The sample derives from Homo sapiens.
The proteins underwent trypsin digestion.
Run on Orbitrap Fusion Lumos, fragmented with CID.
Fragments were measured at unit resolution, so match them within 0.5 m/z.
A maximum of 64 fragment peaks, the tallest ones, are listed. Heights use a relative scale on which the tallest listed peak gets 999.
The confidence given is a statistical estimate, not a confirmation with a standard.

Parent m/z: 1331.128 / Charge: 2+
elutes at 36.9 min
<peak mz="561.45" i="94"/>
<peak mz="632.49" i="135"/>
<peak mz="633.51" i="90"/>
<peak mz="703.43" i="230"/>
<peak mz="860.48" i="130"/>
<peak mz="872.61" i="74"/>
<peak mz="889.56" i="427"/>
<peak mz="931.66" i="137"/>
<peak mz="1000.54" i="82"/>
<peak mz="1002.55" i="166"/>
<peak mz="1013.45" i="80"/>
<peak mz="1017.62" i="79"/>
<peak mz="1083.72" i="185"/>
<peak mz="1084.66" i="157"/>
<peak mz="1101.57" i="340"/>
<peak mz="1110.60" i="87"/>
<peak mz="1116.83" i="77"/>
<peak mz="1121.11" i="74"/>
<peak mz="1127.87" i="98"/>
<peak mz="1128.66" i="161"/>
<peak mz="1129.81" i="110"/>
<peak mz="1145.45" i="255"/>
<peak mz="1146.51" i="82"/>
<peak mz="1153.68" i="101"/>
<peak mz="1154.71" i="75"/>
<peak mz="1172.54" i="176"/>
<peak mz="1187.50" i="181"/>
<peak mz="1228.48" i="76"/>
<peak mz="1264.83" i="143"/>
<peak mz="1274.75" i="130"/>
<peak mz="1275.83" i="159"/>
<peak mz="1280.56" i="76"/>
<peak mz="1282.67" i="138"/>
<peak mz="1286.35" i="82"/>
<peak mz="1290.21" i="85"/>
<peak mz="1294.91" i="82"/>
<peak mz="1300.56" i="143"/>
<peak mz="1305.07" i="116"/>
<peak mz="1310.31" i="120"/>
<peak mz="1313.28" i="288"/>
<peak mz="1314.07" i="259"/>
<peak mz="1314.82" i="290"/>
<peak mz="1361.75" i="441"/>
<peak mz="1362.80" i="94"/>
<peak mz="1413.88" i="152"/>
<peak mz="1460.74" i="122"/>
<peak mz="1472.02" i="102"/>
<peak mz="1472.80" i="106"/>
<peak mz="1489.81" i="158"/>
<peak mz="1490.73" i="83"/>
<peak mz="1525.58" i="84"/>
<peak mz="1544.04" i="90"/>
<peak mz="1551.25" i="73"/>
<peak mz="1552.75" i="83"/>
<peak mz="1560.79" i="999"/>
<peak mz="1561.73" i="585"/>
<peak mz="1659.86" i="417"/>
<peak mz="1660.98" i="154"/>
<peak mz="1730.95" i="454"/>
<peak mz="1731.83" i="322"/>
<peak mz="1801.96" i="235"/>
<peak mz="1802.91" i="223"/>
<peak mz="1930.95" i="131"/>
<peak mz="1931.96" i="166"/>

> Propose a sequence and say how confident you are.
{"C[Carbamidomethyl]QNSKLEAAVAQSEQQGEAALSDAR": "99%"}

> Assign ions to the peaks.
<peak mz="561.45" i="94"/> [y5+]
<peak mz="632.49" i="135"/> [y6+]
<peak mz="633.51" i="90"/> [unassigned]
<peak mz="703.43" i="230"/> [y7+]
<peak mz="860.48" i="130"/> [b7+]
<peak mz="872.61" i="74"/> [y9-NH3+]
<peak mz="889.56" i="427"/> [y9+]
<peak mz="931.66" i="137"/> [unassigned]
<peak mz="1000.54" i="82"/> [y10-NH3+]
<peak mz="1002.55" i="166"/> [b9+]
<peak mz="1013.45" i="80"/> [unassigned]
<peak mz="1017.62" i="79"/> [y10+]
<peak mz="1083.72" i="185"/> [b10-H2O+]
<peak mz="1084.66" i="157"/> [unassigned]
<peak mz="1101.57" i="340"/> [b10+]
<peak mz="1110.60" i="87"/> [unassigned]
<peak mz="1116.83" i="77"/> [unassigned]
<peak mz="1121.11" i="74"/> [y22-H2O++]
<peak mz="1127.87" i="98"/> [unassigned]
<peak mz="1128.66" i="161"/> [y11-NH3+]
<peak mz="1129.81" i="110"/> [y11-NH3+ iso1]
<peak mz="1145.45" i="255"/> [unassigned]
<peak mz="1146.51" i="82"/> [unassigned]
<peak mz="1153.68" i="101"/> [unassigned]
<peak mz="1154.71" i="75"/> [unassigned]
<peak mz="1172.54" i="176"/> [b11+]
<peak mz="1187.50" i="181"/> [unassigned]
<peak mz="1228.48" i="76"/> [unassigned]
<peak mz="1264.83" i="143"/> [unassigned]
<peak mz="1274.75" i="130"/> [y12+]
<peak mz="1275.83" i="159"/> [unassigned]
<peak mz="1280.56" i="76"/> [unassigned]
<peak mz="1282.67" i="138"/> [b12-H2O+]
<peak mz="1286.35" i="82"/> [unassigned]
<peak mz="1290.21" i="85"/> [unassigned]
<peak mz="1294.91" i="82"/> [unassigned]
<peak mz="1300.56" i="143"/> [b12+]
<peak mz="1305.07" i="116"/> [unassigned]
<peak mz="1310.31" i="120"/> [unassigned]
<peak mz="1313.28" i="288"/> [unassigned]
<peak mz="1314.07" i="259"/> [unassigned]
<peak mz="1314.82" i="290"/> [unassigned]
<peak mz="1361.75" i="441"/> [y13+]
<peak mz="1362.80" i="94"/> [y13+ iso1]
<peak mz="1413.88" i="152"/> [unassigned]
<peak mz="1460.74" i="122"/> [unassigned]
<peak mz="1472.02" i="102"/> [unassigned]
<peak mz="1472.80" i="106"/> [unassigned]
<peak mz="1489.81" i="158"/> [y14+]
<peak mz="1490.73" i="83"/> [y14+ iso1]
<peak mz="1525.58" i="84"/> [unassigned]
<peak mz="1544.04" i="90"/> [unassigned]
<peak mz="1551.25" i="73"/> [unassigned]
<peak mz="1552.75" i="83"/> [unassigned]
<peak mz="1560.79" i="999"/> [y15+]
<peak mz="1561.73" i="585"/> [y15+ iso1]
<peak mz="1659.86" i="417"/> [y16+]
<peak mz="1660.98" i="154"/> [y16+ iso1]
<peak mz="1730.95" i="454"/> [y17+]
<peak mz="1731.83" i="322"/> [y17+ iso1]
<peak mz="1801.96" i="235"/> [y18+]
<peak mz="1802.91" i="223"/> [y18+ iso1]
<peak mz="1930.95" i="131"/> [y19+]
<peak mz="1931.96" i="166"/> [y19+ iso1]

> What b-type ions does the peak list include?
b7, b9, b10, b11 and b12.

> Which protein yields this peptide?
Keratin, type II cuticular Hb3 (KRT83, P78385), residues 346 to 370 (other genes whose proteins hold it: 3).

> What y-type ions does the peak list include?
y5, y6, y7, y9, y10, y12, y13, y14, y15, y16, y17, y18 and y19.

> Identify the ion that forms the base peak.
The annotation at m/z 1560.79 is y15+, which stands for the last 15 residues (AQSEQQGEAALSDAR), charge 1+.